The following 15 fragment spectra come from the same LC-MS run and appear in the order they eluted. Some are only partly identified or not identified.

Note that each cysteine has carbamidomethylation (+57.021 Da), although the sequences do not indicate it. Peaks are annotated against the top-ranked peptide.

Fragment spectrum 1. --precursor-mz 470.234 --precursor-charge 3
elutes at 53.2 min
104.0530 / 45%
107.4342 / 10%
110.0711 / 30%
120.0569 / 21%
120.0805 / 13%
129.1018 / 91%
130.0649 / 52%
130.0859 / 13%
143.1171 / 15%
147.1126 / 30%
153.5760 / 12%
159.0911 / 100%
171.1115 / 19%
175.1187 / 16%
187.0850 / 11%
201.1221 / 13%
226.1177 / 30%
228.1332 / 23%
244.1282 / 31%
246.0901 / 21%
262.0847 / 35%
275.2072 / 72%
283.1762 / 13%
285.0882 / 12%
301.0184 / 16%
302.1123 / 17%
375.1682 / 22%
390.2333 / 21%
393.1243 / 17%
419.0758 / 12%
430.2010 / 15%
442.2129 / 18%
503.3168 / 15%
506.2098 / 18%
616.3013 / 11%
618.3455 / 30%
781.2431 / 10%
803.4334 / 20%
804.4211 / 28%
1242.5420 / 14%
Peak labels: {"y1": 147.1126, "y2": 275.2072, "y3": 390.2333, "y4": 503.3168, "y5": 618.3455, "y6": 804.4211, "b2": 171.1115, "b3": 228.1332, "b4": 375.1682, "b5": 506.2098, "y1-18": 129.1018, "y1-17": 130.0859, "b5-64": 442.2129, "a2": 143.1171, "int(N[Deamidated]K)": 244.1282, "int(GGM[Oxidation])": 262.0847, "int(WD)": 302.1123, "int(GGM[Oxidation]M)": 393.1243, "immonium M": 104.0530, "immonium W": 159.0911}
Likeliest peptide: LGGM[Oxidation]MVWDLN[Deamidated]KK
How sure: moderate, 75%
Alternative assignments: LGGMM[Oxidation]VWDLN[Deamidated]KK - very weak, 20%
These differ only in where the modification sits.

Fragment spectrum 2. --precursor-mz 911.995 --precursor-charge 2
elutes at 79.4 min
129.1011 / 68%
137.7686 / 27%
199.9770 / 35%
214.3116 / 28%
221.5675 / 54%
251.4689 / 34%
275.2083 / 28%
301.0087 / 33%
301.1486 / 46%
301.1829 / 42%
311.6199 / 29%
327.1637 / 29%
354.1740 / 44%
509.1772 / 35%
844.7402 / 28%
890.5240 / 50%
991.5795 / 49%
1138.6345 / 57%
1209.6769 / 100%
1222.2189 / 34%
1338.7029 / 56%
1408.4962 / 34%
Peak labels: {"y2": 275.2083, "y9": 890.5240, "y10": 991.5795, "y11": 1138.6345, "y12": 1209.6769, "y13": 1338.7029, "b4": 301.1486, "y1-18": 129.1011, "b5-18": 354.1740}
Likeliest peptide: AAGTALEAFTGAVTSSLKK
How sure: strong, 90%
Mods: none
Explained intensity: 53%
Backbone bonds with an ion: 7 of 18

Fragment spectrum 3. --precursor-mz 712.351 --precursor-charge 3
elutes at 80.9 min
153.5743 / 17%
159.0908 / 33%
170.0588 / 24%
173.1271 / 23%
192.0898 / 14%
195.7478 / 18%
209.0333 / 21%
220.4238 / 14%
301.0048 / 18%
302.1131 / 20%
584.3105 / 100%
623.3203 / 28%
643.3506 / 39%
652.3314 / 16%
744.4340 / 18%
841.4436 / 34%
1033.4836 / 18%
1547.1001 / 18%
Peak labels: {"y5": 584.3105, "y8": 841.4436, "b2": 302.1131, "immonium W": 159.0908}
Likeliest peptide: WDISSITSSNTTGSIPNPTR as its M+1 isotope
How sure: weak, 60%

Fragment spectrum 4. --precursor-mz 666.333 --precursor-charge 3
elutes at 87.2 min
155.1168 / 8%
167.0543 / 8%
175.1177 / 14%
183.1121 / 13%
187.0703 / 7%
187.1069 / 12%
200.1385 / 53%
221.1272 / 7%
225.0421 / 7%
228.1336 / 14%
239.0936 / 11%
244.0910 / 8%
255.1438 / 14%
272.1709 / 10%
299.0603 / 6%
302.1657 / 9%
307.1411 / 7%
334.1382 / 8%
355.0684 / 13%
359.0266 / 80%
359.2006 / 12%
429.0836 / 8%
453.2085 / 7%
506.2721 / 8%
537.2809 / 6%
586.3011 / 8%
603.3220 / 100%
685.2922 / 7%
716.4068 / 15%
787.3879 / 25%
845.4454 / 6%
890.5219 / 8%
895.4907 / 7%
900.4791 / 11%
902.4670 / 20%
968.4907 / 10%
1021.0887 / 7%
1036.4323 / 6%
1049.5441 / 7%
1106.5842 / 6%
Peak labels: {"y1": 175.1177, "y2": 272.1709, "y3": 359.2006, "y4": 506.2721, "y5": 603.3220, "y5^2+": 302.1657, "y6": 716.4068, "y7": 845.4454, "y8": 902.4670, "y9": 1049.5441, "b2": 228.1336, "y2-17": 255.1438, "y5-17": 586.3011, "a2": 200.1385, "int(GE)": 187.0703, "int(FGE)": 334.1382}
Likeliest peptide: NLPGGGTTM[Oxidation]TFGEIPFSPR as its M+2 isotope
How sure: strong, 85%
Mods: oxidation on M9
Explained intensity: 51%
Backbone bonds with an ion: 10 of 18

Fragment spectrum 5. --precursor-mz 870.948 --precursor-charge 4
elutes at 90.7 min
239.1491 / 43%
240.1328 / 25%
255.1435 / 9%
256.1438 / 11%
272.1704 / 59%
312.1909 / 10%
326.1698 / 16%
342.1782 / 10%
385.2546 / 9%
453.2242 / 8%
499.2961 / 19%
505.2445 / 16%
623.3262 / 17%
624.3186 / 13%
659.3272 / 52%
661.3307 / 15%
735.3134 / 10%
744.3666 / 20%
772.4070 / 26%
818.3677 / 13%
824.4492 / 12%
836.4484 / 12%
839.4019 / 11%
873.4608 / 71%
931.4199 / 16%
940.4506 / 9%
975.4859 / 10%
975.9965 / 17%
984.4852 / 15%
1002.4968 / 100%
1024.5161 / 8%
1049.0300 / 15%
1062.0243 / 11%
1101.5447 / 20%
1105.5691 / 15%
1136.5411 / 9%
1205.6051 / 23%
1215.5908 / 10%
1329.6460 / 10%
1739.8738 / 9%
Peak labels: {"y2": 272.1704, "y3": 385.2546, "y4": 499.2961, "y5": 659.3272, "y6": 772.4070, "y7": 873.4608, "y8": 1002.4968, "y11": 1329.6460, "b15": 1739.8738, "y2-17": 255.1435, "y8-18": 984.4852, "b2-18": 239.1491, "b2-17": 240.1328, "b6-17": 744.3666, "int(PTL)": 312.1909, "int(PPF)": 342.1782, "int(PPFY)": 505.2445}
Likeliest peptide: QKPPFYPTDFGLYGKPTLVNNVETLCNIPR as its M+2 isotope
How sure: strong, 90%
Mods: only the fixed ones
Explained intensity: 62%
Backbone bonds with an ion: 9 of 29

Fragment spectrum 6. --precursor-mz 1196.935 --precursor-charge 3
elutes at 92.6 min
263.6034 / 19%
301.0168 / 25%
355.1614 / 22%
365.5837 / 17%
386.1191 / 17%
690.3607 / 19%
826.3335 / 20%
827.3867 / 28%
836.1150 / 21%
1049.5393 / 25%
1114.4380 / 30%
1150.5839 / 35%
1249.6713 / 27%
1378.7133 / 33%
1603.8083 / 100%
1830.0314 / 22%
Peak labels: {"y9": 1049.5393, "y10": 1150.5839, "y14": 1603.8083, "b13": 1249.6713, "b14": 1378.7133}
Likeliest peptide: KAIVVMGADHGVAEEGVSAYPQEVTGQMLLNFAR as its M+1 isotope
How sure: weak, 60%

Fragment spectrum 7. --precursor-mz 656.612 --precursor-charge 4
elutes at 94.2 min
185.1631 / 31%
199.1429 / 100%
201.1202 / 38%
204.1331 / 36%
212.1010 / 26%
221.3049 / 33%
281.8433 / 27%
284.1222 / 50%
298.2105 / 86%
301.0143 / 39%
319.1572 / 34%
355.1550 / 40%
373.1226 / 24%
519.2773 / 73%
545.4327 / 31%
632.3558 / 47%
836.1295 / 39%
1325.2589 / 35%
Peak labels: {"y2": 204.1331, "y3": 319.1572, "y5": 519.2773, "y6": 632.3558, "b2": 199.1429, "b3": 298.2105, "int(SL)": 201.1202, "int(PGE)": 284.1222}
Likeliest peptide: VVVLPLTSHVDSLYPGEALITVDGK as its M+1 isotope
How sure: strong, 90%
Mods: none
Explained intensity: 59%
Backbone bonds with an ion: 6 of 24

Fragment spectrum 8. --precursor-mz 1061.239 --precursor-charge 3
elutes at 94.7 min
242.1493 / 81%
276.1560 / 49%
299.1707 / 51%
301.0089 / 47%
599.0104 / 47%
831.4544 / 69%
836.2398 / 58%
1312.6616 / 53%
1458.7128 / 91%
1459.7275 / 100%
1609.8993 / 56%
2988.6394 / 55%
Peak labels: {"y2": 276.1560, "b2": 242.1493, "b3": 299.1707, "b14": 1609.8993}
Likeliest peptide: LQGIFQVRPDILTQIPSKEELLAEADEK as its M+1 isotope
How sure: weak, 60%

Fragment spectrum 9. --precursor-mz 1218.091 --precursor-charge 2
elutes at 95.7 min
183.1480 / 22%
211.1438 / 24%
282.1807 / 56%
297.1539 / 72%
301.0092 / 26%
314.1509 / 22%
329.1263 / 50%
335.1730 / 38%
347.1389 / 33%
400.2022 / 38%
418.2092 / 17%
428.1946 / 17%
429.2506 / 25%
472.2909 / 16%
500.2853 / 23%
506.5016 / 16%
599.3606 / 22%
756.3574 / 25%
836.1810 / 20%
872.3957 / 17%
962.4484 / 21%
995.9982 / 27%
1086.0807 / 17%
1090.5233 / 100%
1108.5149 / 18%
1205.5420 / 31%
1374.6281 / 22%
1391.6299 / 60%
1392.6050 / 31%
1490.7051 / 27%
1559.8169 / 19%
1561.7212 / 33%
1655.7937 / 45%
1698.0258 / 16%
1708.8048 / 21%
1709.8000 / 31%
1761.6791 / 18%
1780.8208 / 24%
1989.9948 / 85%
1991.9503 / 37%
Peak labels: {"y3": 335.1730, "y8": 962.4484, "y10": 1090.5233, "y11": 1205.5420, "y12": 1391.6299, "y13": 1490.7051, "y14": 1561.7212, "y15": 1708.8048, "y18": 1989.9948, "b4": 347.1389, "y12-17": 1374.6281, "b4-18": 329.1263, "b5-18": 428.1946, "int(PI-28)": 183.1480, "int(PI)": 211.1438, "int(PIA)": 282.1807, "int(PIAF)": 429.2506, "int(PIAFA)": 500.2853, "y15 isotope": 1709.8000}
Likeliest peptide: AGMSVPIAFAVWDGANIERN[Deamidated]GMK
How sure: strong, 90%
Mods: deamidation on N20
Explained intensity: 57%
Backbone bonds with an ion: 10 of 22

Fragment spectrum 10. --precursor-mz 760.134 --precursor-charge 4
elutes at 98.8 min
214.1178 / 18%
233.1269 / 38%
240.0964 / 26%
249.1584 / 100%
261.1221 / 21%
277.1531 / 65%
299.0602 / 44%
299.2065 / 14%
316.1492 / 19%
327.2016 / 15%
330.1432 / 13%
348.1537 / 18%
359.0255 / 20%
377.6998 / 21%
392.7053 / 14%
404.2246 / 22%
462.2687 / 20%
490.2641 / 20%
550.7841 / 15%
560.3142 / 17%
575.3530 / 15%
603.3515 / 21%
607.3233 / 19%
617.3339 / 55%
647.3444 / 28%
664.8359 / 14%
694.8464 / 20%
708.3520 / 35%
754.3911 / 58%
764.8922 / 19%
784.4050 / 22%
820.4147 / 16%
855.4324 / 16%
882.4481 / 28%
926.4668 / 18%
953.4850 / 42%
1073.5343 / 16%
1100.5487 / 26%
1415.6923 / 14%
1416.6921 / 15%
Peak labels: {"y4": 404.2246, "y6": 560.3142, "y7": 617.3339, "y8": 754.3911, "y8^2+": 377.6998, "y9": 882.4481, "y10": 953.4850, "y11": 1100.5487, "y11^2+": 550.7841, "y12^2+": 607.3233, "y13^2+": 664.8359, "y14": 1415.6923, "y14^2+": 708.3520, "y15^2+": 764.8922, "b2": 277.1531, "b5": 490.2641, "b6": 603.3515, "y16-17^2+": 820.4147, "a2": 249.1584, "a5": 462.2687, "a6": 575.3530, "int(VGG)": 214.1178, "int(PY-28)": 233.1269, "int(PY)": 261.1221, "int(LSD)": 316.1492, "int(VGGL)": 327.2016, "int(PYS-18)": 330.1432, "int(PYS)": 348.1537, "y14 isotope": 1416.6921}
Likeliest peptide: IYVGGLPYSATEQQLSDLFAQHGGVASAR as its M+2 isotope
How sure: very strong, 98%
Mods: none
Explained intensity: 77%
Backbone bonds with an ion: 14 of 28

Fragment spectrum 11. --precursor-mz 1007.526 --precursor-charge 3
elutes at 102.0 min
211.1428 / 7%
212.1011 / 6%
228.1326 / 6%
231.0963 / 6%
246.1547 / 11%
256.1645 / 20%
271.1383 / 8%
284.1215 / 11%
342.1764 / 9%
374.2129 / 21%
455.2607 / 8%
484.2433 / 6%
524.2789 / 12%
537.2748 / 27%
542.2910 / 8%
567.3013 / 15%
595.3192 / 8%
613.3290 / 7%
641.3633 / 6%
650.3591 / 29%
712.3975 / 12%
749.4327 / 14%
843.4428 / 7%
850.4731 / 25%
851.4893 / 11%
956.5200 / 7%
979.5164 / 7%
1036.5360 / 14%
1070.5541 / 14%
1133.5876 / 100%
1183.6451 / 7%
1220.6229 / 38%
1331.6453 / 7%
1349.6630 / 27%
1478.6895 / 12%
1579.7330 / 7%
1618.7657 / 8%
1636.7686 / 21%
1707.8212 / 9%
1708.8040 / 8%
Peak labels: {"y2": 246.1547, "y3": 374.2129, "y4": 537.2748, "y5": 650.3591, "y6": 749.4327, "y7": 850.4731, "y8": 979.5164, "y9": 1036.5360, "y10": 1133.5876, "y10^2+": 567.3013, "y11": 1220.6229, "y12": 1349.6630, "y15": 1636.7686, "y16": 1707.8212, "b3": 256.1645, "b6": 455.2607, "b7": 542.2910, "b8": 613.3290, "b9": 712.3975, "y12-18": 1331.6453, "y15-18": 1618.7657, "b7-18": 524.2789, "b8-18": 595.3192, "int(LGG)": 228.1326, "int(TE)": 231.0963, "int(AAGA)": 271.1383, "int(PGE)": 284.1215}
Likeliest peptide: ALAAGASAVM[Oxidation]LGGLLAGTEESPGETVLYQAR as its M+1 isotope
How sure: strong, 90%
Mods: oxidation on M10
Explained intensity: 82%
Backbone bonds with an ion: 18 of 30

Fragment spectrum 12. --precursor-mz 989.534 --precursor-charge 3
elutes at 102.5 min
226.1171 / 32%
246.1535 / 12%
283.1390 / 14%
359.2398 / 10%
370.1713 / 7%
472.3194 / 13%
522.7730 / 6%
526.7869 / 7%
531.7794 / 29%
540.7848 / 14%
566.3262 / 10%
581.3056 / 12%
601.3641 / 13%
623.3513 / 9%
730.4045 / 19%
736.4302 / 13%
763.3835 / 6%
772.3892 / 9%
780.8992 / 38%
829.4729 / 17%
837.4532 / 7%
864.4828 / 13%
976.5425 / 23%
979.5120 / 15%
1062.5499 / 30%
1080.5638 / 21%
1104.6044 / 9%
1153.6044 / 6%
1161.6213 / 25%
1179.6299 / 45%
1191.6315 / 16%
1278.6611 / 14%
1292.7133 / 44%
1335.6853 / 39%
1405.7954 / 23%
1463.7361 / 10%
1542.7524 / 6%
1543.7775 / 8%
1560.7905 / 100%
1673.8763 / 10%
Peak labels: {"y2": 246.1535, "y3": 359.2398, "y4": 472.3194, "y5": 601.3641, "y6": 730.4045, "y7": 829.4729, "y8": 976.5425, "y9": 1104.6044, "y10": 1191.6315, "y11": 1278.6611, "y12": 1335.6853, "y13": 1463.7361, "y14": 1560.7905, "y14^2+": 780.8992, "y15": 1673.8763, "b5": 566.3262, "b6": 623.3513, "b7": 736.4302, "b8": 864.4828, "b9": 979.5120, "b10": 1080.5638, "b10^2+": 540.7848, "b11": 1179.6299, "b12": 1292.7133, "b13": 1405.7954, "y14-17": 1543.7775, "y14-17^2+": 772.3892, "b10-18": 1062.5499, "b10-18^2+": 531.7794, "b11-18": 1161.6213, "int(PQ)": 226.1171, "int(PQG)": 283.1390, "int(PQGS)": 370.1713}
Likeliest peptide: TTILHGLQDTVILPQGSSQFVEELLAR as its M+1 isotope
How sure: very strong, 99%
Mods: none
Explained intensity: 93%
Backbone bonds with an ion: 21 of 26

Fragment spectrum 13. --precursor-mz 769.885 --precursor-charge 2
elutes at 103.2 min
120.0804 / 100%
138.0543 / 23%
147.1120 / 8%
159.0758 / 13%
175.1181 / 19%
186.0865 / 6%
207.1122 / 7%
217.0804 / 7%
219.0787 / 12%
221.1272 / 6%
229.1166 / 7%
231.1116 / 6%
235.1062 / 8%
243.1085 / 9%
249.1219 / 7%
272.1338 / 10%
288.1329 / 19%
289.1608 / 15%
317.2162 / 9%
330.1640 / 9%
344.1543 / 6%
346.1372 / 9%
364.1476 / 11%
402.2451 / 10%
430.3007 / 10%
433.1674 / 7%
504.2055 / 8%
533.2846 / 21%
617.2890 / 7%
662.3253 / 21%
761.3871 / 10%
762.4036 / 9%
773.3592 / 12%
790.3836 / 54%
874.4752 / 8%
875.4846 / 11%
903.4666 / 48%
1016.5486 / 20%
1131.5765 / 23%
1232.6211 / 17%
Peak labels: {"y1": 175.1181, "y2": 289.1608, "y3": 402.2451, "y4": 533.2846, "y5": 662.3253, "y6": 790.3836, "y7": 903.4666, "y8": 1016.5486, "y9": 1131.5765, "y10": 1232.6211, "b2": 159.0758, "y2-17": 272.1338, "y6-17": 773.3592, "b3-18": 288.1329, "b5-18": 504.2055, "b6-18": 617.2890, "int(SF-28)": 207.1122, "int(TD)": 217.0804, "int(FT-28)": 221.1272, "int(DL)": 229.1166, "int(FT-18)": 231.1116, "int(SF)": 235.1062, "int(FT)": 249.1219, "int(TDL)": 330.1640, "int(FTD-18)": 346.1372, "int(FTD)": 364.1476, "immonium F": 120.0804}
Likeliest peptide: ASFTDLIQEMINR as its M+1 isotope
How sure: very strong, 99%
Mods: none
Explained intensity: 79%
Backbone bonds with an ion: 11 of 12

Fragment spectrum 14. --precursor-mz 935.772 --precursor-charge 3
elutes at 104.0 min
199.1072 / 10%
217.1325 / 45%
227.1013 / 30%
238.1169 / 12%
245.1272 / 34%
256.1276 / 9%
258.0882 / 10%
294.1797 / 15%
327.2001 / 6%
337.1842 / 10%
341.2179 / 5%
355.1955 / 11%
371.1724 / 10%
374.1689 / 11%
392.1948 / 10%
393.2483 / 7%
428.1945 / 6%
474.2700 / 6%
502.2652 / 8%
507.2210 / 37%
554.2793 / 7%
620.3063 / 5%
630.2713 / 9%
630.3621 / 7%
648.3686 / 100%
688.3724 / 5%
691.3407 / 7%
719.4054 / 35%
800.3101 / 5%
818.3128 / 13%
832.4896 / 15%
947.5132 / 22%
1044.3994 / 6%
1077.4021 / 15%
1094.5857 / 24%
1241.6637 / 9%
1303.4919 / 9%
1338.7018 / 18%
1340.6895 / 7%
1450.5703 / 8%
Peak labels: {"y2": 294.1797, "y3": 393.2483, "y6": 648.3686, "y7": 719.4054, "y8": 832.4896, "y9": 947.5132, "y10": 1094.5857, "y12": 1338.7018, "y6-18": 630.3621, "b3-18": 258.0882, "int(EP-28)": 199.1072, "int(FP-28)": 217.1325, "int(EP)": 227.1013, "int(PGT-18)": 238.1169, "int(FP)": 245.1272, "int(PGT)": 256.1276, "int(PGTV)": 355.1955, "int(PCL)": 371.1724, "int(PEF)": 374.1689, "int(FPF)": 392.1948, "int(PCLG)": 428.1945, "int(PGTVF)": 502.2652, "int(PFFD)": 507.2210, "int(PFFDL)": 620.3063, "int(PFFDLA)": 691.3407}
Likeliest peptide: AGM[Oxidation]PCLGCTEPEFPFFDLAPGTVFK as its M+1 isotope
How sure: moderate, 70%
Alternative assignments: AGMPCLGCTEP[Oxidation]EFPFFDLAPGTVFK as its M+1 isotope - very weak, 15%
These differ only in where the modification sits.

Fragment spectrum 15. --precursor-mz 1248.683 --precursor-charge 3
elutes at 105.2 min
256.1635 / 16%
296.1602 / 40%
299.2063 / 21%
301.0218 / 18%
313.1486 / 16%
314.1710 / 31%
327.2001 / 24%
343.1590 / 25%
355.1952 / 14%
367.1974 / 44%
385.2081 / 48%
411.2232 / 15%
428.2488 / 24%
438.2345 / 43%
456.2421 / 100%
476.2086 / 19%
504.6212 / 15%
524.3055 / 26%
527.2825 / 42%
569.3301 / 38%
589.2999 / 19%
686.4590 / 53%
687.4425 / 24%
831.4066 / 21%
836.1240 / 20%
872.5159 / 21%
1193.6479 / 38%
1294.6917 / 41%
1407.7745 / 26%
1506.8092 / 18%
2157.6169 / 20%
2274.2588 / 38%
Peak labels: {"y7": 686.4590, "y9": 872.5159, "y12": 1193.6479, "y13": 1294.6917, "y14": 1407.7745, "b3": 314.1710, "b4": 385.2081, "b5": 456.2421, "b6": 569.3301, "y9-17^2+": 428.2488, "b3-18": 296.1602, "b4-18": 367.1974, "b5-18": 438.2345, "int(IAA)": 256.1635, "int(PTN)": 313.1486, "int(IAAA)": 327.2001, "int(DGLG)": 343.1590, "int(PTNY)": 476.2086, "int(PTNYL)": 589.2999}
Likeliest peptide: EIAAAIAPTNYLNQPVTVLEQVLTGTYADGLGAIKK as its M+1 isotope
How sure: moderate, 70%
Alternative assignments: EIAAAIAPTNYLNQPVTVLEQ[Deamidated]VLTGTYADGLGAIKK - very weak, 10%
Deamidation and a 13C precursor both add about 1 Da.

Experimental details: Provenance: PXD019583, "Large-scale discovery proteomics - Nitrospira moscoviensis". The sample analysed here came from Nitrospira moscoviensis. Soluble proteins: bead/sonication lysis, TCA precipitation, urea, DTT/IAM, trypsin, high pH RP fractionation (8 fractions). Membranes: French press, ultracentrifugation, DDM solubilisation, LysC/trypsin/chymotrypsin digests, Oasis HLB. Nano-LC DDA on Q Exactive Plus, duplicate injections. Conditions of this sample: run type: fraction series; strain: M-1; genome: NZ_CP011801.1; material: cells; medium: NOB mineral salts medium with nitrite; setting: membrane bioreactor, steady state; extract: soluble protein fraction, high pH reversed-phase fractionated; fraction: high pH fraction 7. Enzymatic digestion was performed using trypsin.